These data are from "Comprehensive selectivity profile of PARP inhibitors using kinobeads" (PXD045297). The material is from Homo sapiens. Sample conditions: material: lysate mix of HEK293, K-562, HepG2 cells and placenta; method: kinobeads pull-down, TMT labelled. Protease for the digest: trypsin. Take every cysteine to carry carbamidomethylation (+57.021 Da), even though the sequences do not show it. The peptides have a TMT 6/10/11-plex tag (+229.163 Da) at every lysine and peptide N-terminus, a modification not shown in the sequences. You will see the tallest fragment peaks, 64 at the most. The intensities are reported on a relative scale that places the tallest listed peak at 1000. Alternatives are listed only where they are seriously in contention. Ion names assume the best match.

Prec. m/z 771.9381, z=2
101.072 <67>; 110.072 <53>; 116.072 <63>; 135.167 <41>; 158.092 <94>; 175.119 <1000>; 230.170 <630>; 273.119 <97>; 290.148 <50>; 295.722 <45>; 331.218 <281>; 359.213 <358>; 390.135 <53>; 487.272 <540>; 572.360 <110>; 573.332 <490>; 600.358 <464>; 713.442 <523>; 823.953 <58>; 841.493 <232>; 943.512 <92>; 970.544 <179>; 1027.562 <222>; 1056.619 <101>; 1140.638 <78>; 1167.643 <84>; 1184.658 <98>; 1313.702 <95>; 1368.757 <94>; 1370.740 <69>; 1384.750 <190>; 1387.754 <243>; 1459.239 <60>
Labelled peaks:
- y1 +R, 175.119
- y2 +D, 290.148
- y5 +GLL, 573.332
- y8 +IQE, 943.512
- y9 +L, 1056.619
- y10 +Q, 1184.658
- b1 +E, 359.213
- b2 +Q, 487.272
- b3 +L, 600.358
- b4 +I, 713.442
- b5 +Q, 841.493
- b6 +E, 970.544
- b7 +G, 1027.562
- b8 +L, 1140.638
- b10 +LD, 1368.757
- y1-17, 158.092
- y2-17, 273.119
- y10-17, 1167.643
- a1, 331.218
- a3, 572.360
- imm(Q), 101.072
- cleaved tag, 230.170
What it could be:
#1 EQLIQEGLLDR, probability 0.99
Molecular formula: C64[13C]4H116N17[15N]O22
Calculated monoisotopic mass: 1541.8616 Da
Share of listed intensity explained: 86%
Backbone bonds with an ion: 10 of 10
Protein match: Protein deacetylase HDAC6 (HDAC6, Q9UBN7)
Residues: 117-127
Species: Homo sapiens
Residues whose order the peaks leave open: none